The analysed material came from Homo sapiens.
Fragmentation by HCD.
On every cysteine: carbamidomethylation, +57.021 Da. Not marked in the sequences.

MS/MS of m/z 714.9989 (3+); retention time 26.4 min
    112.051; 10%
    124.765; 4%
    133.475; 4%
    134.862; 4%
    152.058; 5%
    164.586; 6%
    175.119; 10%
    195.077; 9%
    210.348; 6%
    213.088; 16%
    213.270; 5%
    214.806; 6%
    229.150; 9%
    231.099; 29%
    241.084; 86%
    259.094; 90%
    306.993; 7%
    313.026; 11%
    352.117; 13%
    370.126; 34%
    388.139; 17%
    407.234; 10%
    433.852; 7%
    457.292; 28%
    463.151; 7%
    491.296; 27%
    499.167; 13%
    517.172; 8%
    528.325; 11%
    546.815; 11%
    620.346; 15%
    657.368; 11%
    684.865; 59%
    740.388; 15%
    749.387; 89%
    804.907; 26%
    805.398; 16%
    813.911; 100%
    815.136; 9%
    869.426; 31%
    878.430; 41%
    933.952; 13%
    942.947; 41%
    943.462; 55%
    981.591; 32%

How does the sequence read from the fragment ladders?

Taking the precursor at m/z 714.9989 with its charge of 3+, we get a neutral mass of 2141.975 Da.

y series, read from the C-terminus, starting from water plus a proton (19.018):
y1 175.119: +156.101 = R
y(n) 457.292: +282.173 = unidentified residues
y(n) 528.325: +71.033 = A
y(n) 657.368: +129.043 = E
y(n) 981.591: +324.223 = unidentified residues
Step from the final y ion to the whole peptide (MH+): 1161.39 = unidentified residues

b series, read from the N-terminus, starting from a proton (1.007):
b2 259.094: +258.087 = tentatively E + E
b3 388.139: +129.045 = E

Across the two ladders, b 388.139 to the complement of y 981.591: 774.26 = unidentified residues

Putting the steps together: [258.087]E[774.26][324.223]EA[282.173]R. This is not a full sequence.

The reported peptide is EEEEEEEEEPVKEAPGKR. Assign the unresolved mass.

- EE: calculated 258.085, observed 258.087
- EEEEEE: calculated 774.256, observed 774.26
- PVK: calculated 324.216, observed 324.223
- PGK: calculated 282.169, observed 282.173
Calculated mass 2141.960 Da; observed 2141.975 Da.

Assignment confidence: high
Fragment assignments:
mz,ion
175.119,y1+
457.292,y4+
229.150,y4++
528.325,y5+
657.368,y6+
981.591,y9+
491.296,y9++
620.346,y11++
684.865,y12++
749.387,y13++
813.911,y14++
878.430,y15++
942.947,y16++
259.094,b2+
388.139,b3+
546.815,y10-H2O++
740.388,y13-H2O++
804.907,y14-H2O++
805.398,y14-NH3++
869.426,y15-H2O++
933.952,y16-H2O++
241.084,b2-H2O+
370.126,b3-H2O+
499.167,b4-H2O+
231.099,a2+